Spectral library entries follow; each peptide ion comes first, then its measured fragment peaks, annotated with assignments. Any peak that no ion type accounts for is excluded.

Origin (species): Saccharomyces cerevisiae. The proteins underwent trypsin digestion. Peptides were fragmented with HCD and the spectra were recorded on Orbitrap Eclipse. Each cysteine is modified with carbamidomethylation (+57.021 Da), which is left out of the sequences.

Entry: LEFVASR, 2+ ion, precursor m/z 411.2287
708.3729/0.27 [y6] 579.3242/1.00 [y5] 432.2568/0.22 [y4] 333.1881/0.21 [y3] 243.1339/0.15 [b2] 215.1381/0.43 [a2]
175.1174/0.10 [y1]
Confidence in the match: 0.95

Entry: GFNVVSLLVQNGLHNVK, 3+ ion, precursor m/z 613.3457
1121.6335/0.42 [y10] 1008.5553/0.64 [y9] 909.4771/0.43 [y8] 781.4282/0.49 [y7] 710.9141/0.75 [y13 2+] 661.3787/0.56 [y12 2+]
561.3253/0.30 [y10 2+] 504.7736/0.19 [y9 2+] 418.2095/0.21 [b4] 319.1392/0.63 [b3] 314.2061/0.20 [internal-SLL] 214.1169/0.24 [internal-NV]
205.0978/0.35 [b2] 201.1230/0.18 [internal-SL] 186.1233/0.40 [internal-NV-CO] 177.1013/1.00 [a2] 173.1283/0.14 [internal-SL-CO]
Confidence in the match: 0.99

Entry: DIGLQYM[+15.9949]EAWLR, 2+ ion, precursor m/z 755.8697
1112.4998/0.63 [y8] 984.4597/1.00 [y7] 920.4629/0.49 [y7-CH4SO] 821.3857/0.57 [y6] 674.3599/0.34 [y5] 286.1386/0.97 [b3]
229.1179/0.35 [b2] 201.1224/0.75 [a2]
Confidence in the match: 0.99